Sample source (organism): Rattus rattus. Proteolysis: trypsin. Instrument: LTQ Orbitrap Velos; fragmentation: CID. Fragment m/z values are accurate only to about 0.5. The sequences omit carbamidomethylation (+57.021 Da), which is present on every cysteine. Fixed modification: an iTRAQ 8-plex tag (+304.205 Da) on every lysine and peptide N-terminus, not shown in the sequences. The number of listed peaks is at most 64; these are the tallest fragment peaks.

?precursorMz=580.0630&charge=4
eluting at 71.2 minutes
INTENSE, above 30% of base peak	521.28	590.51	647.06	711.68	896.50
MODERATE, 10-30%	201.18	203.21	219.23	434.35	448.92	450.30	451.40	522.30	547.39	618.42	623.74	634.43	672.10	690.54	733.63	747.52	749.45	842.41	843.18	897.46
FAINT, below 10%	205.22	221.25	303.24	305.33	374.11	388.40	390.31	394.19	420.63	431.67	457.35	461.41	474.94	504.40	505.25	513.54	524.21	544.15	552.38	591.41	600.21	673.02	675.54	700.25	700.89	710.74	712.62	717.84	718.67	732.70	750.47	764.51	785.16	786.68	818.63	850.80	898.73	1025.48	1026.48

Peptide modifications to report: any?
Yes, namely oxidation on M8 and oxidation on M12.

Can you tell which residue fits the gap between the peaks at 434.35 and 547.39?
A difference of 113.04 is observed; it matches leucine or isoleucine (L/I), residue mass 113.08.

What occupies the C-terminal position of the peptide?
R = arginine.

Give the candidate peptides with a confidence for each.
ELAEKLEM[Oxidation]DLAM[Oxidation]QR
Probability: 99%
Alternative assignments: n/a

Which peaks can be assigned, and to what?
303.24 y2 | 434.35 b1 | 448.92 y7++ | 450.30 y3 | 513.54 y8++ | 521.28 y4 | 522.30 y4 13C | 547.39 b2 | 590.51 a3 | 618.42 b3 | 634.43 y5 | 647.06 b6++ | 711.68 b7++ | 747.52 b4 | 749.45 y6 | 750.47 y6 13C | 785.16 b8++ | 896.50 y7 | 897.46 y7 13C | 1025.48 y8 | 1026.48 y8 13C

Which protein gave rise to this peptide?
E3 ubiquitin-protein ligase TRIM21 (Trim21, D4ACF2, Rattus norvegicus), residues 155 to 168 (shared; other genes: 1).

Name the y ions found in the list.
y2, y3, y4, y5, y6, y7 and y8.

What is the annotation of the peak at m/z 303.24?
m/z 303.24: y2, the last 2 residues (QR), charge 1+.

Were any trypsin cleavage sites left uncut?
It contains 1, located after K5.